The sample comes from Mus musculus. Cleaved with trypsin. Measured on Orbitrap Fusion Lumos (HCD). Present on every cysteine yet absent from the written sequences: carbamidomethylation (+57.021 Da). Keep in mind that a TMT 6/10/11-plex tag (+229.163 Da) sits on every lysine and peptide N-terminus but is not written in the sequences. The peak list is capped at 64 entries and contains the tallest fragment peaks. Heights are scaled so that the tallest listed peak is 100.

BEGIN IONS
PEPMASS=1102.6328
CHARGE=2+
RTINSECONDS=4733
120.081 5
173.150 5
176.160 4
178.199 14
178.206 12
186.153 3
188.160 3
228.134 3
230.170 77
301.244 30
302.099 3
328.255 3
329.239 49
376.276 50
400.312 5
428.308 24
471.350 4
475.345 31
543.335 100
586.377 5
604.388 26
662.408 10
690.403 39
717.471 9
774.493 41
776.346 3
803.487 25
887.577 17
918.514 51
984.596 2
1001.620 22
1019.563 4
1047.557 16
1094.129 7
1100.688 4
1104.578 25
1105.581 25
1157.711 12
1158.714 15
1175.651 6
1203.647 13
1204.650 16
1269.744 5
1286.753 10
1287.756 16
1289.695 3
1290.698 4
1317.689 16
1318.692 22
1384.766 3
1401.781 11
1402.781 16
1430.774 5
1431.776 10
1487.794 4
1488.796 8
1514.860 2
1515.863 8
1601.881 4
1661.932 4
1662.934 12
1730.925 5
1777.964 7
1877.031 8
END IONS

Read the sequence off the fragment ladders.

Precursor m/z 1102.6328, charge 2+, neutral mass 2203.251 Da.

y ions, from the C-terminus, starting at water plus a proton (19.018):
y1 376.276: +357.258 = K(+229.16)
y2 475.345: +99.069 = V
y3 604.388: +129.043 = E
y4 717.471: +113.083 = L/I
y5 774.493: +57.022 = G
y6 887.577: +113.084 = L/I
y7 1001.620: +114.043 = N
y8 1100.688: +99.068 = V
y9 1157.711: +57.023 = G
y10 1286.753: +129.042 = E
y11 1401.781: +115.028 = D
y12 1514.860: +113.079 = L/I
y13 1661.932: +147.072 = F
Remaining mass between the last y ion and MH+: 542.33 = an unassigned stretch

b fragments, read from the N-terminus, starting with one proton (1.007):
b1 329.239: +328.232 = V with the terminal +229.16
b2 428.308: +99.069 = V
b3 543.335: +115.027 = D
b4 690.403: +147.068 = F
b5 803.487: +113.084 = L/I
b6 918.514: +115.027 = D
b7 1047.557: +129.043 = E
b8 1104.578: +57.021 = G
b9 1203.647: +99.069 = V
b10 1317.689: +114.042 = N
b11 1430.774: +113.085 = L/I
b12 1487.794: +57.020 = G

The sequence assigned to this spectrum is VVDFIDEGVNIGLEVK, and its computed mass is 2203.251 Da. The steps do not tell L from I, so the letters chosen there are not shown by the ladders.

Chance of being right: 99%
Ion assignments:
- F immonium, 120.081
- NI internal, 228.134
- cleaved tag, 230.170
- a1, 301.244
- DEG internal, 302.099
- b1, 329.239
- y1, 376.276
- a2, 400.312
- b2, 428.308
- y2, 475.345
- b3, 543.335
- y3-18, 586.377
- y3, 604.388
- a4, 662.408
- b4, 690.403
- y4, 717.471
- y5, 774.493
- b5, 803.487
- y6, 887.577
- b6, 918.514
- y7-17, 984.596
- y7, 1001.620
- a7, 1019.563
- b7, 1047.557
- precursor-17(2+), 1094.129
- y8, 1100.688
- b8, 1104.578
- b8 isotope, 1105.581
- y9, 1157.711
- y9 isotope, 1158.714
- a9, 1175.651
- b9, 1203.647
- b9 isotope, 1204.650
- y10, 1286.753
- a10, 1289.695
- a10 isotope, 1290.698
- b10, 1317.689
- b10 isotope, 1318.692
- y11, 1401.781
- a11, 1402.781
- b11, 1430.774
- b12, 1487.794
- y12, 1514.860
- y13, 1661.932